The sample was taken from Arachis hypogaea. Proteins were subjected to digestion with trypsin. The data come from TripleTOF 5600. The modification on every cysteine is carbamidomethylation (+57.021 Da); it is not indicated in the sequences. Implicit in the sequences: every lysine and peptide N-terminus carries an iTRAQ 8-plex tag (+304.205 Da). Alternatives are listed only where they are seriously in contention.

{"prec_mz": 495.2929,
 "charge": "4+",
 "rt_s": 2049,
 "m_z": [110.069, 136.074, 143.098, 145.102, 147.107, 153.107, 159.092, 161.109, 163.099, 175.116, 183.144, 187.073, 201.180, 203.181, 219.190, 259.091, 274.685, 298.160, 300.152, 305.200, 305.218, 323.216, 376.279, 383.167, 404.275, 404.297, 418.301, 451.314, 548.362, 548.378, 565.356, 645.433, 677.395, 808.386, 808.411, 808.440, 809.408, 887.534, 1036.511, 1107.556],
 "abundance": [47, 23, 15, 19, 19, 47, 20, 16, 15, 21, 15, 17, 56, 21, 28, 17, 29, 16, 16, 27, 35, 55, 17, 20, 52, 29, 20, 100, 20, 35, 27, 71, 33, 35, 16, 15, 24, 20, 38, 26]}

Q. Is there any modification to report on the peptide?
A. No, nothing to report.

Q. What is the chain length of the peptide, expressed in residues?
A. Its length is 13 residues.

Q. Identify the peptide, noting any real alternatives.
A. {"VSDSDLDALLPPK": "99%"}

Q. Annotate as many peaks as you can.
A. 274.685 y2²⁺; 323.216 y3²⁺; 404.275 b1; 451.314 y1; 548.378 y2; 645.433 y3; 808.411 b5; 1036.511 b7; 1107.556 b8

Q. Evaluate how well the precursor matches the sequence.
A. The computed m/z is 495.2884; the error is therefore +9.1 ppm.